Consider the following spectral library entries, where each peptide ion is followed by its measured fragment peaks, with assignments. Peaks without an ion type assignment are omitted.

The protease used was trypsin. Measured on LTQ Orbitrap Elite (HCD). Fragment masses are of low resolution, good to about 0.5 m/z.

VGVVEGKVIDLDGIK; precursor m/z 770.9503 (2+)
147.15 38 y1
256.17 99 b3
317.20 45 y3
327.28 25 a4
414.22 26 y4-H2O
432.37 20 y4
484.43 20 b5
513.40 24 a6
529.35 21 y10++
545.26 43 y5
593.96 43 y11++
643.61 43 y12++
660.48 32 y6
669.54 22 b7
721.77 45 y14++
768.62 20 b8
773.41 40 y7
872.58 60 y8
1040.63 17 y10-NH3
1057.72 71 y10
1058.76 22 y10 isotope
1168.77 19 y11-H2O
1186.74 100 y11
1187.75 44 y11 isotope
1285.82 39 y12
Probability correct: 0.99

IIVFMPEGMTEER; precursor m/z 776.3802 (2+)
199.14 30 a2
227.14 41 b2
326.26 24 b3
473.33 6 b4
474.74 20 y8++
540.30 6 y9++
722.36 13 y6
851.39 5 y7
931.43 5 y8-NH3
948.49 100 y8
949.48 29 y8 isotope
1079.57 20 y9
1080.47 5 y9 isotope
1226.55 26 y10
1227.53 18 y10 isotope
1325.67 22 y11
1326.65 10 y11 isotope
Probability correct: 0.99

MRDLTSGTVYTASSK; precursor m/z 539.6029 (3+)
136.08 23 imm. Y
147.10 10 y1
321.19 12 y3
392.19 23 y4
493.29 46 y5
494.19 13 y5 isotope
533.78 34 prec-H2O+++
617.35 18 b5
638.34 10 y6-H2O
656.34 100 y6
657.41 39 y6 isotope
704.41 12 b6
755.43 18 y7
761.41 17 b7
844.45 24 b8-H2O
862.48 28 b8
863.50 17 b8 isotope
Probability correct: 0.99